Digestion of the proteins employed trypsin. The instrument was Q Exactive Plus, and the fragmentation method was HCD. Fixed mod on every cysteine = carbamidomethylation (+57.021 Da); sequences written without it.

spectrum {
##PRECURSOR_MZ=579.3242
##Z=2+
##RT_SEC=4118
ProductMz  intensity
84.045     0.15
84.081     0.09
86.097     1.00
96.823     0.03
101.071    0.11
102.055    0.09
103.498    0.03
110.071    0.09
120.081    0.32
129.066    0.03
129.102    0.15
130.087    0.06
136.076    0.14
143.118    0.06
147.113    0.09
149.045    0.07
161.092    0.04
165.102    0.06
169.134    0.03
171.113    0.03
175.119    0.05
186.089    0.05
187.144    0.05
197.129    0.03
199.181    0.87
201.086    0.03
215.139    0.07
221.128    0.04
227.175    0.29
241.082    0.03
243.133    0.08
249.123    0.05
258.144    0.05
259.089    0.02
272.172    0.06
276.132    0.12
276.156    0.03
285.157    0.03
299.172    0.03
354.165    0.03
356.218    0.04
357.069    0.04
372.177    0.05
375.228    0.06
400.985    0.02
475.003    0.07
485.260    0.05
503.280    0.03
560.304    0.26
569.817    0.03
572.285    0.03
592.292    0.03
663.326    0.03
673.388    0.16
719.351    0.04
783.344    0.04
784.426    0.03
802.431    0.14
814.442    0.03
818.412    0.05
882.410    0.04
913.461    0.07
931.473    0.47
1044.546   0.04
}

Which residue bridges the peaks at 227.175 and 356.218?
Subtraction gives 129.043, which matches the residue mass of glutamate (E) (129.043).

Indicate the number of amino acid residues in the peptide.
The peptide is 10 residues long.

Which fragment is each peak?
  147.113 y1
  276.156 y2
  503.280 y4
  560.304 y5
  673.388 y6
  802.431 y7
  931.473 y8
  227.175 b2
  356.218 b3
  485.260 b4
  129.102 y1-H2O
  130.087 y1-NH3
  258.144 y2-H2O
  784.426 y7-H2O
  913.461 y8-H2O
  199.181 a2
  143.118 int LG-CO
  171.113 int LG
  186.089 int GQ
  215.139 int LE-CO
  243.133 int LE
  285.157 int GQV
  299.172 int LGQ
  354.165 int LEE-H2O
  372.177 int LEE
  84.045 imm. E-H2O
  84.081 imm. K-NH3
  86.097 imm. L/I
  101.071 imm. Q
  102.055 imm. E

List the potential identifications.
LLEELGQVEK, probability 0.99

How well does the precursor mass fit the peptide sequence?
Calculated m/z 579.3243 implies an error of -0.1 ppm.

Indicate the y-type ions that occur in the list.
y1, y2, y4, y5, y6, y7 and y8.

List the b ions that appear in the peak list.
b2, b3 and b4.

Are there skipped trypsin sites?
None.